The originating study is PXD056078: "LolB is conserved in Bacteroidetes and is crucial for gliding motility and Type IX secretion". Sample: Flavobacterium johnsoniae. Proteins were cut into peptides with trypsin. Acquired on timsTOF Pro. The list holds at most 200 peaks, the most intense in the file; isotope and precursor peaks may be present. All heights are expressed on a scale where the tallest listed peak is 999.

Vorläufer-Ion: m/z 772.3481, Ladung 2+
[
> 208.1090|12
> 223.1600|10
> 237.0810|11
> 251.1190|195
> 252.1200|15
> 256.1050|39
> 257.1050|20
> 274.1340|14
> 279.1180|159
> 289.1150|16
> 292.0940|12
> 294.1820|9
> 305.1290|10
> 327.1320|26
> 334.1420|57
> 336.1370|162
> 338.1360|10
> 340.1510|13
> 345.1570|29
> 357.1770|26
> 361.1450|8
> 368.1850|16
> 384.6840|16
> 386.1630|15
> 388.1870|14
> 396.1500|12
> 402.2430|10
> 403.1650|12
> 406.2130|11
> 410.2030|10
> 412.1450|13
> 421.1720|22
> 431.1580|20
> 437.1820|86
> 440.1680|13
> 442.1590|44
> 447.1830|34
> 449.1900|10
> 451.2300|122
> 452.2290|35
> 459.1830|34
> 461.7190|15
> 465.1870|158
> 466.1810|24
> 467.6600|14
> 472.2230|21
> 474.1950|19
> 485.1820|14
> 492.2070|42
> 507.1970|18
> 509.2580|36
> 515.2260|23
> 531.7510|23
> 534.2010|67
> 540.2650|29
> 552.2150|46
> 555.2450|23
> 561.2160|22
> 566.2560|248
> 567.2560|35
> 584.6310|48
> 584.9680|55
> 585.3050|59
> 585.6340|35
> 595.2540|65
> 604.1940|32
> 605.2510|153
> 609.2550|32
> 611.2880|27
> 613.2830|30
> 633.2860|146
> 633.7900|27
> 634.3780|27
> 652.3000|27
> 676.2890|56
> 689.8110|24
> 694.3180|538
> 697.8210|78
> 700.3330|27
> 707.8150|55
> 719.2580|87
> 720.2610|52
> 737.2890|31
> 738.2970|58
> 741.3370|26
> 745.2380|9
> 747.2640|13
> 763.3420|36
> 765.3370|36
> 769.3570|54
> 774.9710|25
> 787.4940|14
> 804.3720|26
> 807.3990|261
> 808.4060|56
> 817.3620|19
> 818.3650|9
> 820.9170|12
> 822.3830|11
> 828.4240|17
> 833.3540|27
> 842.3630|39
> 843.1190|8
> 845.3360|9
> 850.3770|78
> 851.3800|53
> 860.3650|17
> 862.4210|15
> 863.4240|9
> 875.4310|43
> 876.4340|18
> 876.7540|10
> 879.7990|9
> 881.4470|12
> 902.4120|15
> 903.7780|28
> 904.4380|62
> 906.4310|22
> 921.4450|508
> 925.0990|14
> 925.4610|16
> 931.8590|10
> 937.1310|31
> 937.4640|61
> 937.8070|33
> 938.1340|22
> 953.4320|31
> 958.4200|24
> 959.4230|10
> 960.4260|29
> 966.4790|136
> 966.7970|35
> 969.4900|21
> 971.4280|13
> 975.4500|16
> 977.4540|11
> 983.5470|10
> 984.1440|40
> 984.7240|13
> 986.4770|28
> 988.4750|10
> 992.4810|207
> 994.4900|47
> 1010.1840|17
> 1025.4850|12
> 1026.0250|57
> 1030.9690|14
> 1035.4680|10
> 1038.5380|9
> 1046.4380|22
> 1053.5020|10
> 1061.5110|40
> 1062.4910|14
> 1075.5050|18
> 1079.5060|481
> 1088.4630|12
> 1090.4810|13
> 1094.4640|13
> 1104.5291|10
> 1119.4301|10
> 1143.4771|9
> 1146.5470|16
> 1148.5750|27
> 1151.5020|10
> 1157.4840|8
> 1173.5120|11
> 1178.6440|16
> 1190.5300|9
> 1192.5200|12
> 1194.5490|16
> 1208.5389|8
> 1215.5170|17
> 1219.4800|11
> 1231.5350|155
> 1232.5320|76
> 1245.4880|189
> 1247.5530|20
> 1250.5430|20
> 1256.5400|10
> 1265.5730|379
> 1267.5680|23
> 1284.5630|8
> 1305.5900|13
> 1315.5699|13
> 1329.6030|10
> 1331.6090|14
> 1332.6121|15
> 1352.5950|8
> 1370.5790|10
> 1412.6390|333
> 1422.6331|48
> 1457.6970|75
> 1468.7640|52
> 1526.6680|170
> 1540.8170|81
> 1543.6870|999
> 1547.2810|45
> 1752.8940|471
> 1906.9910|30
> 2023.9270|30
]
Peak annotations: y3 (451.2300), y4 (566.2560), y5 (694.3180), y6 (807.3990), y7 (921.4450), y8 (992.4810), y9 (1079.5060), y9++ (540.2650), y10 (1208.5389), y11 (1265.5730), y11++ (633.2860), y12 (1412.6390), b2 (279.1180), b3 (336.1370), b4 (465.1870), b5 (552.2150), b7 (737.2890), b8 (850.3770), y8-NH3 (975.4500), y9-H2O (1061.5110), y9-NH3 (1062.4910), y9-NH3++ (531.7510), y10-H2O (1190.5300), y11-H2O (1247.5530), y12-H2O++ (697.8210), b5-H2O (534.2010), b6-H2O (605.2510), b8-NH3 (833.3540), b9-H2O (960.4260), a2 (251.1190), a4 (437.1820), a8 (822.3830), parent-H2O++ (763.3420), parent (1543.6870), int. FGE (334.1420), int. LQD (357.1770), int. FGES (421.1720), a2 M+1 (252.1200), y3 M+1 (452.2290), y4 M+1 (567.2560), y11++ M+1 (633.7900), y6 M+1 (808.4060), b8 M+1 (851.3800)
First choice: MFGESANLQDFER, high, 99%
Mods: none | Molecular formula: C66H98N18O23S | Precursor error: +2.8 ppm | Share of listed intensity explained: 56% | Backbone bonds with an ion: 10 of 12 | Taxon: Flavobacterium johnsoniae | Neutral mass: 1542.682 Da